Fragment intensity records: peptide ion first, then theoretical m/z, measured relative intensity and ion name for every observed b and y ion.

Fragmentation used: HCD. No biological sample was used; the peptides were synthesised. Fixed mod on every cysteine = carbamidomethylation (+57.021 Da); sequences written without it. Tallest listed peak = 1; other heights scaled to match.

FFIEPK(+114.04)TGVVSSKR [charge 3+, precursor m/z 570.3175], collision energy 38
175.119   0.18 = y1, 239.143   0.02 = y4²⁺, 288.677   0.02 = y5²⁺, 295.144   0.34 = b2, 303.214   0.02 = y2, 390.246   0.06 = y3, 408.228   0.04 = b3, 477.278   0.31 = y4, 537.271   0.02 = b4, 538.315   0.08 = y9²⁺
576.346   0.35 = y5, 586.841   1.00 = y10²⁺, 675.415   0.08 = y6, 732.436   0.37 = y7, 833.484   0.54 = y8, 1034.531   0.01 = b8, 1075.622   0.08 = y9, 1172.675   0.16 = y10, 1301.717   0.01 = y11

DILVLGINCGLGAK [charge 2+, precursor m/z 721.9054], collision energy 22
147.113   0.05 = y1, 218.150   0.01 = y2, 229.118   0.15 = b2, 275.171   0.07 = y3, 342.202   0.41 = b3, 441.271   0.52 = b4, 445.277   0.02 = y5, 501.774   0.04 = y10²⁺, 551.308   0.07 = y11²⁺, 554.355   0.40 = b5
605.308   0.06 = y6, 607.850   0.22 = y12²⁺, 611.376   0.10 = b6, 719.350   0.24 = y7, 724.460   0.11 = b7, 832.435   0.17 = y8, 889.456   1.00 = y9, 998.534   0.01 = b9, 1002.540   0.91 = y10, 1055.555   0.01 = b10
1101.609   0.25 = y11, 1168.639   0.03 = b11, 1214.693   0.04 = y12, 1296.698   0.04 = b13

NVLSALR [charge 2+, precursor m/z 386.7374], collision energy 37
175.119   0.60 = y1, 214.119   0.17 = b2, 288.203   0.10 = y2, 327.203   0.02 = b3, 359.240   0.14 = y3, 446.272   0.70 = y4, 559.356   1.00 = y5, 658.425   0.03 = y6

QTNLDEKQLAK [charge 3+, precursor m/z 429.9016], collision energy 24
147.113   0.32 = y1, 218.150   0.21 = y2, 230.114   0.06 = b2, 294.197   0.09 = y5²⁺, 331.234   0.16 = y3, 344.156   0.01 = b3, 358.719   1.00 = y6²⁺, 416.232   0.98 = y7²⁺, 457.241   0.02 = b4, 459.293   0.22 = y4
472.774   0.48 = y8²⁺, 529.796   0.63 = y9²⁺, 535.777   0.03 = b9²⁺, 571.296   0.06 = b10²⁺, 572.267   0.05 = b5, 580.320   0.34 = y10²⁺, 587.388   0.12 = y5, 701.310   0.01 = b6, 716.430   0.09 = y6, 829.405   0.02 = b7
831.457   0.16 = y7, 944.541   0.02 = y8

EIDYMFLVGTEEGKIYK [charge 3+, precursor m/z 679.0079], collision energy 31
147.113   0.16 = y1, 243.134   0.12 = b2, 310.176   0.23 = y2, 358.161   0.07 = b3, 423.260   0.08 = y3, 433.735   0.01 = y7²⁺, 484.258   0.07 = y8²⁺, 512.769   0.33 = y9²⁺, 521.224   0.02 = b4, 562.303   0.48 = y10²⁺
608.377   0.12 = y5, 618.845   0.41 = y11²⁺, 652.265   0.03 = b5, 692.380   0.78 = y12²⁺, 737.419   0.15 = y6, 757.900   0.53 = y13²⁺, 799.333   0.03 = b6, 839.431   0.17 = y14²⁺, 866.462   0.15 = y7, 896.945   0.31 = y15²⁺
967.509   0.16 = y8, 1024.531   1.00 = y9, 1123.599   0.51 = y10, 1236.683   0.17 = y11, 1383.752   0.06 = y12

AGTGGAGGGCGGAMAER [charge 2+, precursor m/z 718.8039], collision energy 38
129.066   0.07 = b2, 175.119   0.27 = y1, 230.114   0.03 = b3, 287.135   0.07 = b4, 304.162   0.09 = y2, 344.156   0.06 = b5, 375.199   0.14 = y3, 506.239   0.13 = y4, 577.276   0.07 = y5, 634.298   0.14 = y6
691.319   0.40 = y7, 851.350   0.20 = y8, 908.371   0.32 = y9, 965.393   0.46 = y10, 1022.414   1.00 = y11, 1093.451   0.25 = y12, 1150.473   0.18 = y13, 1207.494   0.16 = y14

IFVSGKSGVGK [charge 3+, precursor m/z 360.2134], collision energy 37
147.113   0.27 = y1, 204.134   1.00 = y2, 261.160   0.14 = b2, 288.179   0.05 = y6²⁺, 303.203   0.22 = y3, 316.690   0.11 = y7²⁺, 360.224   0.40 = y4, 409.740   0.02 = y9²⁺, 447.260   0.81 = b4, 504.282   0.03 = b5
575.351   0.10 = y6, 632.373   0.18 = y7, 719.405   0.44 = y8, 818.473   0.03 = y9

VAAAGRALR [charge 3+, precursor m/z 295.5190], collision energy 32
171.113   0.14 = b2, 175.119   0.77 = y1, 286.685   0.06 = y5²⁺, 288.203   0.09 = y2, 322.204   0.19 = y6²⁺, 357.722   0.60 = y7²⁺, 359.240   0.34 = y3, 393.241   1.00 = y8²⁺, 572.363   0.03 = y5, 643.400   0.05 = y6

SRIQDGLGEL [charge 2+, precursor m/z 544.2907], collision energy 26
132.102   0.41 = y1, 244.140   0.06 = b2, 261.145   0.07 = y2, 318.166   0.12 = y3, 329.169   0.03 = b6²⁺, 357.224   0.03 = b3, 385.711   0.08 = b7²⁺, 414.222   0.11 = b8²⁺, 431.250   0.02 = y4, 478.743   0.13 = b9²⁺
485.283   0.16 = b4, 488.271   0.02 = y5, 600.310   0.18 = b5, 603.298   0.03 = y6, 657.331   0.24 = b6, 770.416   1.00 = b7, 827.437   0.75 = b8, 844.441   0.02 = y8, 956.480   0.93 = b9

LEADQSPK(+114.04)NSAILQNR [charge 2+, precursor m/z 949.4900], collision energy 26
175.119   0.04 = y1, 243.134   0.06 = b2, 289.162   0.15 = y2, 314.171   0.04 = b3, 417.220   0.24 = y3, 429.198   0.06 = b4, 530.305   0.43 = y4, 557.257   0.09 = b5, 627.849   0.34 = y10²⁺, 643.389   0.14 = y5
644.289   0.21 = b6, 671.365   0.13 = y11²⁺, 714.426   0.11 = y6, 735.395   0.17 = y12²⁺, 792.908   0.12 = y13²⁺, 801.458   0.19 = y7, 828.427   0.34 = y14²⁺, 892.948   0.16 = y15²⁺, 915.501   0.24 = y8, 983.479   0.09 = b8
1097.522   0.07 = b9, 1157.639   0.06 = y9, 1184.554   0.07 = b10, 1254.691   1.00 = y10, 1341.723   0.43 = y11, 1368.675   0.17 = b12, 1481.759   0.10 = b13, 1609.818   0.04 = b14

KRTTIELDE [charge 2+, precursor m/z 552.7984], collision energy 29
148.060   0.19 = y1, 263.087   0.46 = y2, 285.203   0.02 = b2, 365.216   0.10 = b6²⁺, 376.171   0.10 = y3, 421.758   0.26 = b7²⁺, 479.272   1.00 = b8²⁺, 487.299   0.02 = b4, 505.214   0.03 = y4, 600.383   0.14 = b5
729.425   0.31 = b6, 842.509   0.26 = b7, 957.536   0.14 = b8, 976.495   0.01 = y8